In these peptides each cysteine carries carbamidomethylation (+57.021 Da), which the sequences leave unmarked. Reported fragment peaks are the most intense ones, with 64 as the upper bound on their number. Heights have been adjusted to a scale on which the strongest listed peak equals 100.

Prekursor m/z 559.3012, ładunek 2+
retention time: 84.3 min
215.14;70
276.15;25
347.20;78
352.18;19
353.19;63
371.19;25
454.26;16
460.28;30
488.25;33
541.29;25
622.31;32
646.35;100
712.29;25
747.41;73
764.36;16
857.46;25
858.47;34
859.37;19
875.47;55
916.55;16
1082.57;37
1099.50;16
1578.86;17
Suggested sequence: ELQTWLAEK (0.99)
Modifications: none
Formula: C51H80N12O16
Monoisotopic mass: 1116.5815 Da
Explained intensity: 64%
Cleavages seen: 6 of 8
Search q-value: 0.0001
Precursor neutral mass: 1116.588 Da
Peak assignments: y5 (646.35), y3 (347.20), y6 (747.41), a2 (215.14), b3-H2O (353.19), y7 (875.47), y4 (460.28), b3 (371.19), y7-H2O (857.46), y2 (276.15)

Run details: Organism of origin: Xenopus laevis. The study asks which chromatin-bound and nuclear proteins interact with Polo-like kinase 1 during unperturbed DNA replication in Xenopus egg extracts. Sperm nuclei replicated in extract for 15 or 60 minutes were cross-linked, their chromatin was sheared, and it was immunoprecipitated with anti-Plk1 or pre-immune control serum before shotgun proteomics. Sample conditions: material: chromatin immunoprecipitate from sperm nuclei replicated in egg extract; extract: formaldehyde cross-linked chromatin immunoprecipitation, in-gel tryptic digest. Digested with trypsin. The instrument used was TripleTOF 4600.